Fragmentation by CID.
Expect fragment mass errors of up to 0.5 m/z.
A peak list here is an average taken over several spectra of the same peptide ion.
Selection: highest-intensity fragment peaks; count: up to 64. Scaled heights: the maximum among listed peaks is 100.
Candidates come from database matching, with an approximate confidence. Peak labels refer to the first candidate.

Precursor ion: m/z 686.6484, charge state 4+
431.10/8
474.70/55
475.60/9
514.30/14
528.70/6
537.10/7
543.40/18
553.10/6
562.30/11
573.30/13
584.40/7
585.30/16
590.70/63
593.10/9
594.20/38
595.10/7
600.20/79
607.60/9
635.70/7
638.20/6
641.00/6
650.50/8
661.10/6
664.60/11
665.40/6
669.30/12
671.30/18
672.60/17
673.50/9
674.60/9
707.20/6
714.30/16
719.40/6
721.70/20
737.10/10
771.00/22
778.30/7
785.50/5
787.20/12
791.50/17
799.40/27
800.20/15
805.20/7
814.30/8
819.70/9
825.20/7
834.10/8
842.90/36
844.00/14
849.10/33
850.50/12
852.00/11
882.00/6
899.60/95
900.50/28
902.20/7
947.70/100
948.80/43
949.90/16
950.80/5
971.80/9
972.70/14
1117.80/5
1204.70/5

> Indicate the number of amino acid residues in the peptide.
26 residues.

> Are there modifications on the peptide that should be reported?
No reportable modification.

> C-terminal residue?
The residue is lysine (K).

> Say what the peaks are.
607.60 -> y5; 721.70 -> y6 +N; 850.50 -> y7 +E; 947.70 -> y8 +P; 474.70 -> y8^2; 1117.80 -> y10 +GL; 1204.70 -> y11 +S; 787.20 -> y22^3; 593.10 -> b12^2; 714.30 -> b14^2 +LE; 814.30 -> b16^2 +IS; 543.40 -> b16^3; 842.90 -> b17^2 +G; 562.30 -> b17^3; 737.10 -> b22^3; 791.50 -> b23^3 +Y; 805.20 -> b16-18^2; 514.30 -> b6 or b15^3; 948.80 -> y8+i

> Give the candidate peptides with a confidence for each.
SLGKAGVRLSSKLEISGLPENAYLLK
Est. probability: 0.99

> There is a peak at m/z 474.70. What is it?
m/z 474.70 represents y8^2, namely the last 8 residues (PENAYLLK), charge 2+.

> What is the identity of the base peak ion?
The signal at m/z 947.70 corresponds to y8, namely the last 8 residues (PENAYLLK), charge 1+.

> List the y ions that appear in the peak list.
y5, y6, y7, y8, y10, y11 and y22.

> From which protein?
Vitellogenin-2 (VTG2, P02845), residues 46 to 71.